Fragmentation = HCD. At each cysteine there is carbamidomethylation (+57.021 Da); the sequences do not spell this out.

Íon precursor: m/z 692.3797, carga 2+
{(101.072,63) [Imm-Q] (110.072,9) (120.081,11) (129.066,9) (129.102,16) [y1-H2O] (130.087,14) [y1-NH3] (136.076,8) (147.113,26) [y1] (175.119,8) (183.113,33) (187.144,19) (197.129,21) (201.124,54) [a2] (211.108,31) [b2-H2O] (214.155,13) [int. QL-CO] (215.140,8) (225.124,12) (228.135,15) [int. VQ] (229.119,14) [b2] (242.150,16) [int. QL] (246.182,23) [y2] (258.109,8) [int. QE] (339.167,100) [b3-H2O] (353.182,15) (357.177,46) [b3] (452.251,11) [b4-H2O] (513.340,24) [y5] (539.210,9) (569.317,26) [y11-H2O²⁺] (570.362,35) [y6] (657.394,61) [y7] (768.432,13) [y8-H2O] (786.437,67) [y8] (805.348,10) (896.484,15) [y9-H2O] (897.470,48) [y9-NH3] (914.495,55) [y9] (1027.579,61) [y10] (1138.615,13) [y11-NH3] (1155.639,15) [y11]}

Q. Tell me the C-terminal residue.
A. Lysine, K.

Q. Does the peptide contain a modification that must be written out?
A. Yes, record deamidation on Q1.

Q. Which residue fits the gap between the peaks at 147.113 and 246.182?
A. A residue mass of 99.068, that of valine (V), matches the observed gap of 99.069.

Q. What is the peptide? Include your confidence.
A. Q(deam)VQLQESGPGLVK, probability 0.99

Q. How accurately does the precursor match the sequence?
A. Error in ppm: +3.1 (calculated m/z 692.3775).

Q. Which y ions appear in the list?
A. y1, y2, y5, y6, y7, y8, y9, y10 and y11.

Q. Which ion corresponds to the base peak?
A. That peak, m/z 339.167, is b3-H2O: the first 3 residues (QVQ), charge 1+ after loss of water.

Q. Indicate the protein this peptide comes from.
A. Immunoglobulin heavy variable 4-4 (IGHV4-4, A0A075B6R2), residues 20 to 32 (not unique: other genes encoding it, 6).